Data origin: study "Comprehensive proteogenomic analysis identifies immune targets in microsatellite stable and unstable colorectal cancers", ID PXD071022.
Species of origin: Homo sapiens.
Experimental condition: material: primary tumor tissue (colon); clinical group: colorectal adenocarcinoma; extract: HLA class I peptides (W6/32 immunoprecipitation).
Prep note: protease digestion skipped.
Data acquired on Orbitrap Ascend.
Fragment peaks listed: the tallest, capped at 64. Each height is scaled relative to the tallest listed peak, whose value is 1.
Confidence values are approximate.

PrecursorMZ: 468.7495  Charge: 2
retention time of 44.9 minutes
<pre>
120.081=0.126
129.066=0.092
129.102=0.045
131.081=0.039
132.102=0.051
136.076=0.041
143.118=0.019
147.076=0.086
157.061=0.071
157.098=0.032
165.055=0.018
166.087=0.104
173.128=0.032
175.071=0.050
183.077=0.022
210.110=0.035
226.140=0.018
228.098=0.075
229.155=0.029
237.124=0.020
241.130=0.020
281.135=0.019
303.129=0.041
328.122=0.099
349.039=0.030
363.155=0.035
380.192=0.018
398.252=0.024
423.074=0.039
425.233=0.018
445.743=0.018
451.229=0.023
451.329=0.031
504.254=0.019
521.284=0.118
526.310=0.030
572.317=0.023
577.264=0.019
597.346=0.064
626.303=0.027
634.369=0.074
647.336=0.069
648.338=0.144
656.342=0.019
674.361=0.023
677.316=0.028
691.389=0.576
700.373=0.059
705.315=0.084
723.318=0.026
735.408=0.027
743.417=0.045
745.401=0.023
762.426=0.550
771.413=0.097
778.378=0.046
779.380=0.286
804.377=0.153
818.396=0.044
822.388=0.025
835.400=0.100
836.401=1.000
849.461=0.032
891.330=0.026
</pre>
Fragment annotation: 166.087 (y1), 237.124 (y2), 521.284 (y4), 634.369 (y5), 691.389 (y6), 762.426 (y7), 849.461 (y8), 425.233 (y8(2+)), 175.071 (b2), 303.129 (b4), 572.317 (b6), 700.373 (b7), 771.413 (b8), 504.254 (y4-17), 674.361 (y6-17), 745.401 (y7-17), 157.061 (b2-18), 228.098 (b3-18), 147.076 (a2), 743.417 (a8), 129.066 (internal-AG), 398.252 (internal-IRQ), 120.081 (F immonium)
Best hit: SSAGIRQAF
Posterior probability: 0.99
PTMs: none; Calculated mass: 935.4825 Da; Mass error: +2.1 ppm; Share of listed intensity explained: 44%; Protein: Dipeptidase 1 (DPEP1, P16444); Residues: 121-129; Measured neutral mass: 935.484 Da; Stretches of unproven order: none